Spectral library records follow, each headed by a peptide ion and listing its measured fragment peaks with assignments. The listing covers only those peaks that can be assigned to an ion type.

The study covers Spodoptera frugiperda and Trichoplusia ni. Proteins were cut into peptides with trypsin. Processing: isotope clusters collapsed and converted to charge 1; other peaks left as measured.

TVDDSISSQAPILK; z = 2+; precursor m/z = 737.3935
129.102=118 [y1-18]
130.086=63 [y1-17]
147.113=103 [y1]
173.129=999 [a2]
183.149=88 [int(PI-28)]
201.123=268 [b2]
211.144=98 [int(PI)]
231.061=52 [int(DD)]
260.197=150 [y2]
300.082=83 [int(DDS-18)]
316.150=66 [b3]
318.094=89 [int(DDS)]
324.228=71 [int(PIL)]
374.167=55 [int(SSQA)]
413.165=46 [b4-18]
431.178=41 [b4]
470.334=468 [y4]
500.200=76 [b5-18]
541.371=126 [y5]
756.463=92 [y7]
843.493=293 [y8]
956.578=65 [y9]
1043.614=52 [y10]
1158.644=40 [y11]
1273.665=148 [y12]
Chance of being right: 99%

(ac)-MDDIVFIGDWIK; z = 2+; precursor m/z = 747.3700
120.081=739 [imm(F)]
129.102=379 [y1-18]
130.086=285 [y1-17]
146.063=375 [a1]
147.112=461 [y1]
159.092=308 [imm(W)]
174.058=999 [b1]
201.123=238 [int(DI-28)]
203.065=93 [int(DD-28)]
229.117=66 [int(DI)]
231.061=182 [int(DD)]
260.195=83 [y2]
261.157=73 [int(FI)]
289.084=170 [b2]
359.135=212 [int(GDW)]
404.111=462 [b3]
446.277=97 [y3]
489.200=214 [a4]
517.195=297 [b4]
616.257=67 [b5]
618.323=278 [y5]
731.410=178 [y6]
878.474=240 [y7]
977.543=102 [y8]
Chance of being right: 99%

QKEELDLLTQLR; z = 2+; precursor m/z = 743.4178
175.119=999 [y1]
239.151=605 [b2-18]
240.134=541 [b2-17]
271.177=282 [y2-17]
342.202=876 [int(LDL)]
369.177=186 [b3-17]
455.287=257 [int(LDLL)]
517.310=239 [y4]
630.395=290 [y5]
858.506=583 [y7]
971.590=328 [y8]
1100.638=325 [y9]
1229.676=606 [y10]
Chance of being right: 99%

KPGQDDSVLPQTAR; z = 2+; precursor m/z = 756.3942
175.119=349 [y1]
226.119=187 [int(PQ)]
226.154=376 [b2]
265.166=179 [b3-18]
283.140=201 [int(PGQ)]
398.164=169 [int(PGQD)]
513.194=203 [int(PGQDD)]
555.290=120 [y5-17]
572.314=940 [y5]
685.398=372 [y6]
747.392=158 [precursor-18^2]
747.885=275 [precursor-17^2]
871.498=639 [y8]
940.471=179 [b9]
986.526=380 [y9]
1101.553=344 [y10]
1229.609=193 [y11]
1286.631=683 [y12]
1383.684=999 [y13]
Chance of being right: 99%

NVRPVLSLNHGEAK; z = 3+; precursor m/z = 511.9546
110.072=999 [imm(H)]
129.102=928 [y1-18]
130.087=588 [y1-17]
147.113=601 [y1]
186.124=358 [a2]
218.150=665 [y2]
252.109=201 [int(NH)]
370.220=449 [b3]
404.215=463 [y4]
538.346=591 [a5]
541.273=635 [y5]
566.341=996 [b5]
638.290=267 [y6-17]
651.435=213 [a6]
655.316=483 [y6]
679.425=448 [b6]
738.459=217 [a7]
748.445=441 [b7-18]
766.457=663 [b7]
851.547=237 [a8]
855.432=328 [y8]
879.543=231 [b8]
993.584=639 [b9]
1170.641=184 [b11-17]
1187.666=288 [b11]
1299.684=203 [b12-17]
1316.707=209 [b12]
Chance of being right: 99%